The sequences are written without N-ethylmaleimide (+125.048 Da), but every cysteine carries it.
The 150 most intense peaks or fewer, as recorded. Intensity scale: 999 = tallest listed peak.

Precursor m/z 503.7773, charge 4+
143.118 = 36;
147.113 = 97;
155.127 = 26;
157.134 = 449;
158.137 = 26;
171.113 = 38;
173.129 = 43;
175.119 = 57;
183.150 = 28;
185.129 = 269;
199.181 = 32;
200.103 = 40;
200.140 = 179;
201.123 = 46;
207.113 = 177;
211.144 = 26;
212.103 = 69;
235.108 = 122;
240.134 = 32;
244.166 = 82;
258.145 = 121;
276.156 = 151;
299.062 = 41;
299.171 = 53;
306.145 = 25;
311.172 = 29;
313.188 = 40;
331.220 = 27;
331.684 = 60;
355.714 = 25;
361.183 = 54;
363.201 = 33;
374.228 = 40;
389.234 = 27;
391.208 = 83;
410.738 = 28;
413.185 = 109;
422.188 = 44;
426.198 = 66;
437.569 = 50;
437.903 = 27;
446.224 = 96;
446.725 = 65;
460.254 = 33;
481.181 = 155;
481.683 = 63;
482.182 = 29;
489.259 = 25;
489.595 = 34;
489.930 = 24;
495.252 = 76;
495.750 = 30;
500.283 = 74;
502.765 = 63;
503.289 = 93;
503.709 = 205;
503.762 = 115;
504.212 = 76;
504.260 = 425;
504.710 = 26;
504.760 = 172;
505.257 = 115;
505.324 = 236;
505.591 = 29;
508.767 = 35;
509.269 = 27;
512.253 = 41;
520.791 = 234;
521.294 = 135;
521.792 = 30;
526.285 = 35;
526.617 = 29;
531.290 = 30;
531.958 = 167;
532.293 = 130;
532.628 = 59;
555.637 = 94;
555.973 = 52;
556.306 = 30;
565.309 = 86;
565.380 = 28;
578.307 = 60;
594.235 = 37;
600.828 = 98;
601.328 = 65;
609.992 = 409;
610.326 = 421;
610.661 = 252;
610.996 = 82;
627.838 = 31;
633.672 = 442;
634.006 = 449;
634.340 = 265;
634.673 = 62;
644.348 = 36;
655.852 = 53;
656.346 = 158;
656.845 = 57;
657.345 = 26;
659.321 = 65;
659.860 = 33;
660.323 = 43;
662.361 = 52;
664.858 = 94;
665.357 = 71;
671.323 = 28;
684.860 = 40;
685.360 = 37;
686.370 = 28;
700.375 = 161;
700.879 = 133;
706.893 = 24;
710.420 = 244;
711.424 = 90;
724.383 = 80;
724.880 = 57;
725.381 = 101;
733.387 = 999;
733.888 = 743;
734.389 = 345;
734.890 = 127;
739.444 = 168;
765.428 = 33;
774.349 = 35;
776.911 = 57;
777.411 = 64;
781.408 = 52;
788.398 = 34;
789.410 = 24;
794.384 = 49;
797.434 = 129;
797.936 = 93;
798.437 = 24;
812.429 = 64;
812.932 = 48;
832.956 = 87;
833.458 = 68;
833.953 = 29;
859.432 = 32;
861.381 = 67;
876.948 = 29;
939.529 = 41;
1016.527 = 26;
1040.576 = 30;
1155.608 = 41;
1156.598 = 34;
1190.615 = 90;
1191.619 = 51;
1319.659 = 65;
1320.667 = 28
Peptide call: LAYAKPNVDTPRPAIEEK - 98%
Molecular formula: C90H146N24O28
Calculated monoisotopic mass: 2011.0738 Da
Share of listed intensity explained: 56%
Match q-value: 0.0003
From protein: CP60 (Map60, Q24147)
Protein positions: 151-168
Measured neutral mass: 2011.080 Da
Peaks accounted for: 733.387: y13²⁺, 733.888: y13²⁺ isotope, 634.006: y17³⁺ isotope, 157.134: a2, 633.672: y17³⁺, 610.326: y16³⁺ isotope, 609.992: y16³⁺, 734.389: y13²⁺ 2nd isotope, 185.129: b2, 634.340: y17³⁺ 2nd isotope, 610.661: y16³⁺ 2nd isotope, 520.791: y9²⁺, 200.140: int(AK), 207.113: int(AY-CO), 531.958: y14³⁺, 276.156: y2, 521.294: y9²⁺ isotope, 532.293: y14³⁺ isotope, 797.434: y14²⁺, 734.890: y13²⁺ 3rd isotope, 235.108: int(AY), 258.145: y2-H2O, 147.113: y1, 555.637: y15³⁺, 797.936: y14²⁺ isotope, 832.956: y15²⁺, 610.996: y16³⁺ 3rd isotope, 724.383: y13-H2O²⁺, 212.103: int(PN), 833.458: y15²⁺ isotope, 426.198: int(PNVD), 634.673: y17³⁺ 3rd isotope, 578.307: y10²⁺, 532.628: y14³⁺ 2nd isotope, 724.880: y13-H2O²⁺ isotope, 555.973: y15³⁺ isotope, 939.529: y8, 1155.608: y10, 684.860: y12²⁺, 685.360: y12²⁺ isotope, 489.595: y13³⁺ isotope, 363.201: int(YAK), 460.254: int(YAKP), 627.838: y11²⁺, 521.792: y9²⁺ 2nd isotope, 1040.576: y9, 556.306: y15³⁺ 2nd isotope, 311.172: int(PNV), 833.953: y15²⁺ 2nd isotope, 158.137: a2 isotope, 306.145: int(AYA), 489.259: y13³⁺, 489.930: y13³⁺ 2nd isotope, 798.437: y14²⁺ 2nd isotope

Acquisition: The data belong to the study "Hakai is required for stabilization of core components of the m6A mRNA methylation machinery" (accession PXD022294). Taxon: Drosophila melanogaster. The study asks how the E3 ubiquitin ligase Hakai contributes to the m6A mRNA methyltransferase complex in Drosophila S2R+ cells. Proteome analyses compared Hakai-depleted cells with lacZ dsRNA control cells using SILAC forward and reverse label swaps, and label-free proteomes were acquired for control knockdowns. Recorded for this sample: strain: S2R+; material: cells; silac mix: Hakai knockdown (heavy) vs lacZ control knockdown (light), forward. Proteins were proteolysed with trypsin. These are HCD spectra acquired on Q Exactive Plus.